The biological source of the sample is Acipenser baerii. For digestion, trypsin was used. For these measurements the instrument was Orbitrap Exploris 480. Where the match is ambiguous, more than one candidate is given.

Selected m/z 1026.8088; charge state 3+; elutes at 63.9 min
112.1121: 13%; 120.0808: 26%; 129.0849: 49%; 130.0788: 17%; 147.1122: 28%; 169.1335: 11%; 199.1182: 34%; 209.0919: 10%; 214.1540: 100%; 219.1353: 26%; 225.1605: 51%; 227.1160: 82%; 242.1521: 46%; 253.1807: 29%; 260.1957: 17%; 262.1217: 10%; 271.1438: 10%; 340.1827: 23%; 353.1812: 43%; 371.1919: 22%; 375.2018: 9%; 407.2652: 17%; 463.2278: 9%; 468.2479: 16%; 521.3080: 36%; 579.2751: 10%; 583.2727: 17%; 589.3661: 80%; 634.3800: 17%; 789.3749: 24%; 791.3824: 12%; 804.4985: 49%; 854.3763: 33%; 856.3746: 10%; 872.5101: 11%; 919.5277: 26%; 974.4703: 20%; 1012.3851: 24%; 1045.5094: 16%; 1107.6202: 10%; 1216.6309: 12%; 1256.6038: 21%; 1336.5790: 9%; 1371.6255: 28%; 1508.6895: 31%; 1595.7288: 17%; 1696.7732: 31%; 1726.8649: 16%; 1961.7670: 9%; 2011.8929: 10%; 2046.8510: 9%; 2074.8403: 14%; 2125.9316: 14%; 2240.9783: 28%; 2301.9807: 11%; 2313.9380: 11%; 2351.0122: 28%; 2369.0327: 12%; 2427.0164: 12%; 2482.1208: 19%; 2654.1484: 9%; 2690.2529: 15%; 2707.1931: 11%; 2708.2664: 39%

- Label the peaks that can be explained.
  y(1)+ (147.11); y(2)+ (260.20); y(3)+ (407.27); y(4)+ (521.31); y(5)+ (634.38); y(7)+ (804.50); y(8)+ (919.53); y(10)+ (1107.62); y(11)+ (1256.60); y(12)+ (1371.63); y(13)+ (1508.69); y(14)+ (1595.73); y(15)+ (1696.77); y(18)+ (2011.89); y(19)+ (2125.93); y(20)+ (2240.98); y(21)+ (2369.03); y(22)+ (2482.12); y(24)+ (2708.27); b(2)+ (242.15); b(3)+ (371.19); b(4)+ (468.25); b(24)++ (1336.58); y(21)-H2O+ (2351.01); y(24)-H2O+ (2690.25); b(3)-H2O+ (353.18); b(5)-H2O+ (579.28); b(21)-H2O+ (2313.94); b(22)-H2O+ (2427.02); b(24)-H2O+ (2654.15); a(2)+ (214.15); int INF (375.20); int PELQD (583.27); imm F (120.08)

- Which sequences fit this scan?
  QIEPELQDNSEVTSHDC(mmts)STN(deam)GLINFIK
Reliability: 99%
Competing matches: nothing close

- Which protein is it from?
  Glucose-6-phosphate isomerase (Pgi, A8QXL4, Acipenser ruthenus), residues 525 to 551.

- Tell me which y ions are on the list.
  y1, y2, y3, y4, y5, y7, y8, y10, y11, y12, y13, y14, y15, y18, y19, y20, y21, y22 and y24.

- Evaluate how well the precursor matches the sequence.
  The m/z calculates to 1026.8059, so the error is +2.9 ppm.